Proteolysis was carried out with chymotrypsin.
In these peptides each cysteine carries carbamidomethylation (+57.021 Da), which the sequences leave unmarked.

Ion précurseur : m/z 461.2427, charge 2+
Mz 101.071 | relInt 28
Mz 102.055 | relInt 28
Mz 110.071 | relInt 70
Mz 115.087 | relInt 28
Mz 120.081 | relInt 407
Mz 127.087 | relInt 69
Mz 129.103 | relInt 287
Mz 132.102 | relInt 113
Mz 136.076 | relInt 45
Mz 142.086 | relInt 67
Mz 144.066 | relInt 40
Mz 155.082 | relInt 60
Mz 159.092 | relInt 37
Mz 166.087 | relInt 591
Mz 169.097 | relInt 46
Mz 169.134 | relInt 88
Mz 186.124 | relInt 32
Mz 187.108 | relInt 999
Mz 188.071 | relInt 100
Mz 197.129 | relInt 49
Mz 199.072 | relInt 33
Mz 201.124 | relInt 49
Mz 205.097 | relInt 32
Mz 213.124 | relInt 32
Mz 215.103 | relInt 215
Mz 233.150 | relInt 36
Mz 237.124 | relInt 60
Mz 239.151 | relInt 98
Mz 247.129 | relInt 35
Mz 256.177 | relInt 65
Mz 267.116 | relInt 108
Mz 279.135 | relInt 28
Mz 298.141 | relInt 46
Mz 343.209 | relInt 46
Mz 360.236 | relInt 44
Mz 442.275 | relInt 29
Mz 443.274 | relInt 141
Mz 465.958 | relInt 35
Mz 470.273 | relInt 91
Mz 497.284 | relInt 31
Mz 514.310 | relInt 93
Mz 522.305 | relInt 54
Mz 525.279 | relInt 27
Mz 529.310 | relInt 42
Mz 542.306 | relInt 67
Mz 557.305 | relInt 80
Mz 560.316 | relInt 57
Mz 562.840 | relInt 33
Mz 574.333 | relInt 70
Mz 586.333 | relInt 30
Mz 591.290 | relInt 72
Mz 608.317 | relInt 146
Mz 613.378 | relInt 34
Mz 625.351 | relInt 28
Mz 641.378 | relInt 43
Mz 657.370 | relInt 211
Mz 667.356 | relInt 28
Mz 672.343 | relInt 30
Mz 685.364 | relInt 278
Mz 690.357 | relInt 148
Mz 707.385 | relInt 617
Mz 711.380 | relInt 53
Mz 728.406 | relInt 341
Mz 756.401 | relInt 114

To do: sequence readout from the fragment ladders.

The precursor at m/z 461.2427 with charge 2+ has a neutral mass of 920.471 Da.

Reading from the C-terminal end, the y series starts at water plus a proton (19.018):
y1 166.087: +147.069 = F
y2 237.124: +71.037 = A
y? 608.317: +371.193 = an open gap
y? 707.385: +99.068 = V
Remaining mass between the last y ion and MH+: 214.09 = a gap that may be D + V (this step gives no order)

b ladder from the N-terminus, baseline proton = 1.007:
b2 215.103: +214.096 = a gap that may be D + V (this step gives no order)
b4 470.273: +255.170 = a gap that may be R + V (this step gives no order)
b5 557.305: +87.032 = S
b6 685.364: +128.059 = Q
b7 756.401: +71.037 = A
End of the b ladder to MH+ - H2O: 147.07 = F

From b 470.273, y 608.317 and the neutral mass: 156.10 = R

Together the steps give [214.096 Da]VRSQAF, with each open stretch written as its mass.

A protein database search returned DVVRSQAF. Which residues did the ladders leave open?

The gap of 214.096 is DV, calculated 214.095.
Calculated mass 920.472 Da; observed 920.471 Da.

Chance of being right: 99%
Labelled peaks: 101.071 (imm. Q), 120.081 (imm. F), 166.087 (y1), 187.108 (a2), 215.103 (b2), 237.124 (y2), 256.177 (int VR), 343.209 (int VRS), 442.275 (a4), 470.273 (b4), 529.310 (a5), 557.305 (b5), 591.290 (y5-NH3), 608.317 (y5), 657.370 (a6), 667.356 (b6-H2O), 685.364 (b6), 690.357 (y6-NH3), 707.385 (y6), 728.406 (a7), 756.401 (b7)